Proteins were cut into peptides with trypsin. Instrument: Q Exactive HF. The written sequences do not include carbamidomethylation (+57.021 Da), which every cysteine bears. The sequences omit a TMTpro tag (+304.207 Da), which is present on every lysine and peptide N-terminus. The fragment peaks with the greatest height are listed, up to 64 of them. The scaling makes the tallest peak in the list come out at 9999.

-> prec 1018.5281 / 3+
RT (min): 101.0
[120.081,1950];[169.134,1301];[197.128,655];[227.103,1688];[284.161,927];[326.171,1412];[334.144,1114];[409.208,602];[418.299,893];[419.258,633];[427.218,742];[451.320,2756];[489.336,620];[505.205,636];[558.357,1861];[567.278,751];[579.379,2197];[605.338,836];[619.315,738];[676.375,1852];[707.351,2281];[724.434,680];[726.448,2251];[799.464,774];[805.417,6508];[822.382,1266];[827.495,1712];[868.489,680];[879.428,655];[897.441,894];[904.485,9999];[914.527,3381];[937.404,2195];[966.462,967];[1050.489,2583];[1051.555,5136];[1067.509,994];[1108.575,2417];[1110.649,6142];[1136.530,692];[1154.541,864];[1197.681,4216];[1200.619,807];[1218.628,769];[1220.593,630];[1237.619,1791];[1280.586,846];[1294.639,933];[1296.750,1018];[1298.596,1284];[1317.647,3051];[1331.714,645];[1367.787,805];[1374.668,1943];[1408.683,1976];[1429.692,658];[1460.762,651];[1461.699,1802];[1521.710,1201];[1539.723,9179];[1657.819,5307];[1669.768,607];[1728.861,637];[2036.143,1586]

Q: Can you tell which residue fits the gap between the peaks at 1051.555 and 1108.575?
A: Subtraction gives 57.020, which matches the residue mass of glycine (G) (57.021).

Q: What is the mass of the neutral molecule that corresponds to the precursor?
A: Subtract 1.00728 from the m/z and multiply the result by 3: 3052.562 Da.

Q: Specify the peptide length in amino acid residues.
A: Length: 22 residues.

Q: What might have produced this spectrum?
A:
1. NWAEVFGEGNMFAVSPVSTFQK: 99%

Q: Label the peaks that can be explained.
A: {"451.320": "y1", "579.379": "y2", "726.448": "y3", "827.495": "y4", "914.527": "y5", "1110.649": "y7", "1197.681": "y8", "1296.750": "y9", "1367.787": "y10", "419.258": "b1", "605.338": "b2", "676.375": "b3", "805.417": "b4", "904.485": "b5", "1051.555": "b6", "1108.575": "b7", "1237.619": "b8", "1294.639": "b9", "1408.683": "b10", "1539.723": "b11", "1220.593": "b8-NH3", "1521.710": "b11-H2O", "1669.768": "b12-NH3", "169.134": "int. PV-CO", "197.128": "int. PV", "284.161": "int. VSP", "120.081": "immonium F"}

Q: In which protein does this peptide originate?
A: ubiquitinyl hydrolase 1 (Usp24, A0A8I6A2B7), residues 251 to 272; the same sequence is also encoded elsewhere (other genes: 1).